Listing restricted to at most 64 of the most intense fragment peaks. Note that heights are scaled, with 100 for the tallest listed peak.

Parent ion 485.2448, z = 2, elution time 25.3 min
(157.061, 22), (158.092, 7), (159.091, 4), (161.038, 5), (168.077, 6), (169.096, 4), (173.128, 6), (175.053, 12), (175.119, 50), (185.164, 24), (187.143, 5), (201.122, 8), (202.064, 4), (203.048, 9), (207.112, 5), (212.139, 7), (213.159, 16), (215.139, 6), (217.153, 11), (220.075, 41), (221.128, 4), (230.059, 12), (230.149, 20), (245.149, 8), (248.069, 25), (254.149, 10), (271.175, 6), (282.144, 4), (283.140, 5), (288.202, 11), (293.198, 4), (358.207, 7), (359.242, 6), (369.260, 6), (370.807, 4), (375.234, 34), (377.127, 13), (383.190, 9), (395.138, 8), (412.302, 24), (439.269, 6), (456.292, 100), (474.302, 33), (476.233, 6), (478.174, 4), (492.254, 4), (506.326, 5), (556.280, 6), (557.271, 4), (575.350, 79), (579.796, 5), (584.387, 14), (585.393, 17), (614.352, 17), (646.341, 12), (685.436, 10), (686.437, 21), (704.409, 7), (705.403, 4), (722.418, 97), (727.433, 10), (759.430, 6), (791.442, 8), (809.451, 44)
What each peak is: 175.119 = y1, 288.202 = y2, 375.234 = y3, 474.302 = y4, 575.350 = y5, 722.418 = y6, 809.451 = y7, 248.069 = b2, 395.138 = b3, 158.092 = y1-NH3, 271.175 = y2-NH3, 358.207 = y3-NH3, 456.292 = y4-H2O, 704.409 = y6-H2O, 791.442 = y7-H2O, 230.059 = b2-H2O, 377.127 = b3-H2O, 478.174 = b4-H2O, 220.075 = a2, 173.128 = internal TV-CO, 201.122 = internal TV
What it could be:
1) C[+57.0215]SFTVSIR	0.99
Mods: carbamidomethylation on C1
Molecular formula: C41H68N12O13S
Calculated monoisotopic mass: 968.4750 Da
Precursor mass error: +0.1 ppm
Neutral mass: 968.475 Da
Order not shown by the fragments: none

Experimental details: Taxon: Nicotiana benthamiana. For digestion, trypsin was used. Precursors were fragmented using HCD; instrument: Q Exactive.